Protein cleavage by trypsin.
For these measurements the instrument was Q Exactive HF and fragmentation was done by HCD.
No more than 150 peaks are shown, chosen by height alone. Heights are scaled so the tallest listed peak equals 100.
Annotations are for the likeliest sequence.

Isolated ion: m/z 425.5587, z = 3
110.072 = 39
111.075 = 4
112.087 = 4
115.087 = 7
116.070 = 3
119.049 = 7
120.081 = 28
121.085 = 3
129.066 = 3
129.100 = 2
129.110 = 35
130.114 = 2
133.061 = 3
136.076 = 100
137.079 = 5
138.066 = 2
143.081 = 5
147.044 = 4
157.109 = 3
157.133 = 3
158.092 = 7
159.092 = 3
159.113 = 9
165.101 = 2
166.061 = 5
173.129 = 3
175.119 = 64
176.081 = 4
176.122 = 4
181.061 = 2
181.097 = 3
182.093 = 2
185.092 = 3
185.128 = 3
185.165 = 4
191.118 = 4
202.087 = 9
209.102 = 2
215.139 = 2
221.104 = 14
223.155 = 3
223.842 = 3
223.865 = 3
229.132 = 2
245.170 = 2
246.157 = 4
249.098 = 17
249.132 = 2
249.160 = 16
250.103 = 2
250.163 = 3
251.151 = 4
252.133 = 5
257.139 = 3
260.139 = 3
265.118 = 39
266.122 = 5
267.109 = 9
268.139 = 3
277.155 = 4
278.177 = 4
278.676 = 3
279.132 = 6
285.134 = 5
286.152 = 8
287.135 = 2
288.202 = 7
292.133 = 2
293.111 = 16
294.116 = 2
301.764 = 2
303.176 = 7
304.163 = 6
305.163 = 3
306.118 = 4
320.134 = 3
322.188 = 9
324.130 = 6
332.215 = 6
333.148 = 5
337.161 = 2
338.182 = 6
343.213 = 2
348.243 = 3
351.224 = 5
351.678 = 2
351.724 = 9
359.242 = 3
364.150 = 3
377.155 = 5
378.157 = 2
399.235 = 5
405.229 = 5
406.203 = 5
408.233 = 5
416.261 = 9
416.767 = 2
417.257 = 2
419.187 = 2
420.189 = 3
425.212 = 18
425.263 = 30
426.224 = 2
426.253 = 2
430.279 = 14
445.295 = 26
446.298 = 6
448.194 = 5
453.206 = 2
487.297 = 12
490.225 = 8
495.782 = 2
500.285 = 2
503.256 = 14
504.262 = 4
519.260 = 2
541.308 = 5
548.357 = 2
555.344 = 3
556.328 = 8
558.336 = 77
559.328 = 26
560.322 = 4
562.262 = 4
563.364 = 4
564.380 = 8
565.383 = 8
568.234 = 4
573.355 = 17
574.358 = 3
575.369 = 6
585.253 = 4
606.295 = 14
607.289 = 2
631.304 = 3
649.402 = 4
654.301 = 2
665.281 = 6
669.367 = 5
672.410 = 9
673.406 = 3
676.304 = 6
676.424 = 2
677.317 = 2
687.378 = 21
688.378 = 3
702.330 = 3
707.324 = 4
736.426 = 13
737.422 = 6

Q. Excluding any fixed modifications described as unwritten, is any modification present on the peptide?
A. None.

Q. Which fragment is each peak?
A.
m/z 110.072: H immonium
m/z 111.075: H immonium 13C
m/z 112.087: R-NH3 immonium
m/z 157.109: y1-H2O+
m/z 158.092: y1-NH3+
m/z 175.119: y1+
m/z 176.122: y1+ 13C
m/z 229.132: y2-NH3+
m/z 246.157: y2+
m/z 249.098: b2-H2O+
m/z 250.103: b2-H2O+ 13C
m/z 267.109: b2+
m/z 322.188: internal AHL
m/z 337.161: internal HQA
m/z 359.242: y3+
m/z 377.155: b3-H2O+
m/z 378.157: b3-H2O+ 13C
m/z 405.229: y7++
m/z 430.279: y4+
m/z 448.194: b4-H2O+
m/z 495.782: y9-H2O++
m/z 541.308: y5-H2O+
m/z 559.328: y5+
m/z 585.253: b5-H2O+
m/z 672.410: y6+

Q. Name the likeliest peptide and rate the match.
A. EHQAHLEALAR (very high, 99%)
Probably co-isolated: YEAAIQR (2+), giving y2+ 303.176, b3+ 364.150, y3+ 416.261, y4+ 487.297, y5+ 558.336, y6+ 687.378